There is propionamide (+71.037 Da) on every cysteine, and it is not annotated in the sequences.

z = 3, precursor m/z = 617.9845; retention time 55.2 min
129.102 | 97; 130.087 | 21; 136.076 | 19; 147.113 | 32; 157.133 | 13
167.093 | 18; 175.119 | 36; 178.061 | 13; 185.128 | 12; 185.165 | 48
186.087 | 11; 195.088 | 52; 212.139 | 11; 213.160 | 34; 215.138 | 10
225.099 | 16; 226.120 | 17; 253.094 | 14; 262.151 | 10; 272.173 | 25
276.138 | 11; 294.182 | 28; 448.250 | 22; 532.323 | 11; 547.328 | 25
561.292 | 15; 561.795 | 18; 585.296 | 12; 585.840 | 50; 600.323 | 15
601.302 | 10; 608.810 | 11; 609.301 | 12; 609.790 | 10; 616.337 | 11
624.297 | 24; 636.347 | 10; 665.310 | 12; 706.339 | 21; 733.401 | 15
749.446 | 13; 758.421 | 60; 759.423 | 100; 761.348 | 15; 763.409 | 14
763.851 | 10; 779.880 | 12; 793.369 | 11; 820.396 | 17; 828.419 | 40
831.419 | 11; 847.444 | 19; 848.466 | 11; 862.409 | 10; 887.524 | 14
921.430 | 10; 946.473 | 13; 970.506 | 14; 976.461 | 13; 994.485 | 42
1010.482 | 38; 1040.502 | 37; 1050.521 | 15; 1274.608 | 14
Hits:
#1 VLLDHGAGINTHSNEFK - confident
Modified residues: none; Elemental formula: C81H126N24O26; Mass error: +2.2 ppm; Bond coverage: 12 of 16; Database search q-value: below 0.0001; Species: Homo sapiens; Precursor neutral mass: 1850.932 Da; Order not shown by the fragments: V1-L2, A7-G8, S13-E15
Peak assignments:
y1+: 147.11
y2+: 294.18
y5+: 624.30
y6+: 761.35
y7+: 862.41
y8+: 976.46
y11++: 609.30
y12+: 1274.61
y13++: 706.34
y14++: 763.85
y15++: 820.40
b2+: 213.16
b8+: 763.41
b15++: 779.88
y1-H2O+: 129.10
y1-NH3+: 130.09
a2+: 185.17
int. GAG: 186.09

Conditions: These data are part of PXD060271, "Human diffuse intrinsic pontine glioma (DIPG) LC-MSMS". Organism of origin: Homo sapiens. Digestion of the proteins employed trypsin. Instrument: Q Exactive HF; fragmentation: HCD.